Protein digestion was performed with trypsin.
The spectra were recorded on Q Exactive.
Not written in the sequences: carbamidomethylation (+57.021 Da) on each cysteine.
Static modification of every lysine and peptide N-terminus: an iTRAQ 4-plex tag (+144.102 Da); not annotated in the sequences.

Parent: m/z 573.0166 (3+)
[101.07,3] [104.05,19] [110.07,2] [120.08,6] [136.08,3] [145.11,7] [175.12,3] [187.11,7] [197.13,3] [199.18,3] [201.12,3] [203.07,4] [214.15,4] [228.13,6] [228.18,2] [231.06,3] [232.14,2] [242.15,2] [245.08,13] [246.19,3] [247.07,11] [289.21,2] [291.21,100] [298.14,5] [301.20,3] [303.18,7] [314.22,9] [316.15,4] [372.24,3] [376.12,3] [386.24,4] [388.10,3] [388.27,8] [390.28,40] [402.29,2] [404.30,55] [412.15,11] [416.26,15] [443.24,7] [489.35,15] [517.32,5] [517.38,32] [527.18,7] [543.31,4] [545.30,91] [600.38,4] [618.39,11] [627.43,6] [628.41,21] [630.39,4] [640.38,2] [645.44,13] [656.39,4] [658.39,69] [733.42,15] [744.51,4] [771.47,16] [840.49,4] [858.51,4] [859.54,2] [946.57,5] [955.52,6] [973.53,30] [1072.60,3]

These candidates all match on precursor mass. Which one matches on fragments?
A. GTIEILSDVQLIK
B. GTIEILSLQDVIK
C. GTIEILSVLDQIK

The answer is A.

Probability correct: 99%
Peak identities:
- 291.21: y1 +K
- 404.30: y2 +I
- 517.38: y3 +L
- 645.44: y4 +Q
- 744.51: y5 +V
- 859.54: y6 +D
- 946.57: y7 +S
- 303.18: b2 +GT
- 416.26: b3 +I
- 545.30: b4 +E
- 658.39: b5 +I
- 771.47: b6 +L
- 858.51: b7 +S
- 973.53: b8 +D
- 1072.60: b9 +V
- 627.43: y4-18
- 628.41: y4-17
- 640.38: b5-18
- 840.49: b7-18
- 955.52: b8-18
- 388.27: a3
- 630.39: a5
- 201.12: internal-LS
- 203.07: internal-SD
- 214.15: internal-QL-28
- 228.13: internal-VQ
- 242.15: internal-QL
- 298.14: internal-LSD-18
- 316.15: internal-LSD
- 101.07: immonium Q
- 145.11: cleaved tag